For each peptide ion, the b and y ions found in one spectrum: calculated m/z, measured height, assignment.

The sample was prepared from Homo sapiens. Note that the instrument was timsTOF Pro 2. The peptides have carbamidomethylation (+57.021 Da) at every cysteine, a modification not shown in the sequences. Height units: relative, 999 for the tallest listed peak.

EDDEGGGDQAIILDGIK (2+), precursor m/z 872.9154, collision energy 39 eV
658.413 999 (y6)
545.329 847 (y5)
432.245 506 (y4)
974.333 424 (b10)
546.168 411 (b5)
360.104 360 (b3)
489.146 360 (b4)
317.218 316 (y3)
603.189 310 (b6)
771.497 303 (y7)
1142.642 228 (y11)
245.077 215 (b2)
1200.501 209 (b12)
903.296 171 (b9)
1087.417 171 (b11)
660.211 164 (b7)
1256.684 164 (y13)
775.238 158 (b8)
842.535 158 (y8)
970.593 152 (y9)
1085.620 70 (y10)
1199.663 63 (y12)
1385.727 63 (y14)

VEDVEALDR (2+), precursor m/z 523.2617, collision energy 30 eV
474.267 999 (y4)
817.405 830 (y7)
702.378 757 (y6)
603.310 735 (y5)
344.145 558 (b3)
946.448 485 (y8)
403.230 389 (y3)
290.146 338 (y2)
756.377 309 (b7)
229.118 301 (b2)
443.214 287 (b4)
643.293 169 (b6)

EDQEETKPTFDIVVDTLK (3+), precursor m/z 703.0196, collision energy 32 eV
803.440 999 (y14++)
688.395 886 (y12++)
717.325 854 (b12++)
902.519 741 (y8)
660.783 660 (b11++)
931.991 419 (y16++)
787.492 403 (y7)
575.340 387 (y5)
674.408 354 (y6)
502.178 177 (b4)
361.245 161 (y3)
631.221 161 (b5)

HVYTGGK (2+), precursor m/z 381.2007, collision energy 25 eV
362.203 999 (y4)
624.335 678 (y6)
261.156 666 (y3)
400.198 595 (b3)
525.267 583 (y5)
237.135 476 (b2)
615.289 274 (b6)
204.134 238 (y2)
501.246 178 (b4)

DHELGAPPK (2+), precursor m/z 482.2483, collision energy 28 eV
552.241 999 (b5)
469.277 766 (y5)
623.278 716 (b6)
711.404 699 (y7)
382.136 549 (b3)
848.462 516 (y8)
495.220 466 (b4)
341.218 400 (y3)
720.331 200 (b7)
244.166 166 (y2)

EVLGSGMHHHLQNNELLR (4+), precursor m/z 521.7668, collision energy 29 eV
530.330 999 (y4)
568.812 965 (y9++)
871.929 943 (y15++)
705.871 797 (y11++)
758.416 797 (y6)
443.741 707 (y7++)
401.287 696 (y3)
543.251 674 (b10++)
928.471 629 (y16++)
644.373 584 (y5)
843.418 561 (y14++)
288.203 517 (y2)
486.256 494 (b5)
886.474 483 (y7)
771.391 449 (y12++)
637.342 427 (y10++)
720.844 404 (b13++)
1136.617 393 (y9)
799.902 281 (y13++)
342.202 135 (b3)
999.558 123 (y8)

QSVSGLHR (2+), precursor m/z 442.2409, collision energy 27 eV
569.315 999 (y5)
482.283 325 (y4)
668.384 323 (y6)
312.178 261 (y2)
755.416 229 (y7)
425.262 70 (y3)
315.166 46 (b3)
709.363 46 (b7)
572.304 42 (b6)

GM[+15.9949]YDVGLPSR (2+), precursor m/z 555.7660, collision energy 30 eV
359.204 999 (y3)
529.309 949 (y5)
639.244 481 (b6)
743.405 446 (y7)
906.468 446 (y8)
368.127 410 (b3)
628.378 410 (y6)
582.223 367 (b5)
472.288 201 (y4)
205.064 165 (b2)
752.328 151 (b7)
483.154 79 (b4)

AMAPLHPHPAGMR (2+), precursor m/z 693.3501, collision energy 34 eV
765.382 999 (y7)
531.271 776 (y5)
621.318 404 (b6)
902.441 404 (y8)
668.330 287 (y6)
855.429 276 (b8)
274.122 244 (b3)
371.175 117 (b4)
363.181 106 (y3)
484.259 106 (b5)

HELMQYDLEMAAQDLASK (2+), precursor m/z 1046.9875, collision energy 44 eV
533.293 999 (y5)
267.109 939 (b2)
418.266 899 (y4)
661.352 699 (y6)
639.292 460 (b5)